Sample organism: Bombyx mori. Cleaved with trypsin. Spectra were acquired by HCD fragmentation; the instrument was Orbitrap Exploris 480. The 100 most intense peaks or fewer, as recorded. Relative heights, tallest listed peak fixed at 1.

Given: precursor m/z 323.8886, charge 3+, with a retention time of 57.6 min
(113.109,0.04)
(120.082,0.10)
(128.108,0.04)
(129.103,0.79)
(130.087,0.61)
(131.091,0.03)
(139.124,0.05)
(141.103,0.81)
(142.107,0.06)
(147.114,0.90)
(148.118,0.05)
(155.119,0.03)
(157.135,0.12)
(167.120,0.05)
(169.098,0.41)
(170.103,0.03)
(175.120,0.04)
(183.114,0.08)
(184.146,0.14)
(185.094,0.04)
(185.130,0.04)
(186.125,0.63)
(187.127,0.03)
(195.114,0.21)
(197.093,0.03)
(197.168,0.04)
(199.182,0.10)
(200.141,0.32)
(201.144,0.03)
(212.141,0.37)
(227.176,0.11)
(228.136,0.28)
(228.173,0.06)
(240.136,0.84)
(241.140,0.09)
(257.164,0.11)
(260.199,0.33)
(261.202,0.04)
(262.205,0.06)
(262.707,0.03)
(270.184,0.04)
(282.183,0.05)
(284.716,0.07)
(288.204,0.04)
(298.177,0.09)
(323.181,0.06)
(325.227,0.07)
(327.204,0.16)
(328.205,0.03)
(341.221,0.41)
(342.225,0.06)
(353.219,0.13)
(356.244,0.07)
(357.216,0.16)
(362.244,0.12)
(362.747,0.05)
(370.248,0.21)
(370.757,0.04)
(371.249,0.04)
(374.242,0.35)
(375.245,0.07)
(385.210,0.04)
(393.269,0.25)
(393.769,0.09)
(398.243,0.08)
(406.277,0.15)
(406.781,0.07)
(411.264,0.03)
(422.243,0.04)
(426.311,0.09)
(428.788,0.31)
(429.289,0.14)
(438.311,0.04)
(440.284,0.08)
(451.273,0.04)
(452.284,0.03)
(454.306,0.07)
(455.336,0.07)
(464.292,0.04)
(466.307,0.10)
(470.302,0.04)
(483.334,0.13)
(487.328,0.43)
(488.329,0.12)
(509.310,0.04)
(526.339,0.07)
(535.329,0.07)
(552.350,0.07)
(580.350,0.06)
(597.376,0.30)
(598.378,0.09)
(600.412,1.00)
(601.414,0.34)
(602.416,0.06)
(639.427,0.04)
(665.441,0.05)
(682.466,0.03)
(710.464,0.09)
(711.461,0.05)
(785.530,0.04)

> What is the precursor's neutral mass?
968.644 Da, the result of (m/z minus 1.00728) times 3.

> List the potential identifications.
IAK(+57.02)LLNIK (fairly confident, 90%)

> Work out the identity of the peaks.
147.11 -> y(1) +K, 260.20 -> y(2) +I, 374.24 -> y(3) +N, 487.33 -> y(4) +L, 600.41 -> y(5) +L, 785.53 -> y(6) +K(+57.02), 393.27 -> y(6)²⁺, 428.79 -> y(7)²⁺ +A, 185.13 -> b(2) +IA, 370.25 -> b(3) +K(+57.02), 483.33 -> b(4) +L, 710.46 -> b(6) +LN, 129.10 -> y(1)-H2O, 130.09 -> y(1)-NH3, 357.22 -> y(3)-NH3, 470.30 -> y(4)-NH3, 167.12 -> b(2)-H2O, 353.22 -> b(3)-NH3, 466.31 -> b(4)-NH3, 157.14 -> a(2), 455.34 -> a(4), 682.47 -> a(6), 341.22 -> int. LLN, 454.31 -> int. LLNI, 526.34 -> int. K(+57.02)LLN, 131.09 -> y(1)-NH3 13C, 148.12 -> y(1) 13C, 261.20 -> y(2) 13C, 342.23 -> int. LLN 13C, 371.25 -> b(3) 13C, 375.25 -> y(3) 13C, 393.77 -> y(6)²⁺ 13C, 429.29 -> y(7)²⁺ 13C, 488.33 -> y(4) 13C, 601.41 -> y(5) 13C, 602.42 -> y(5) 13C2, 711.46 -> b(6) 13C

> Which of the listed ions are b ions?
b2, b3, b4 and b6.

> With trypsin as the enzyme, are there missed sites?
It has none.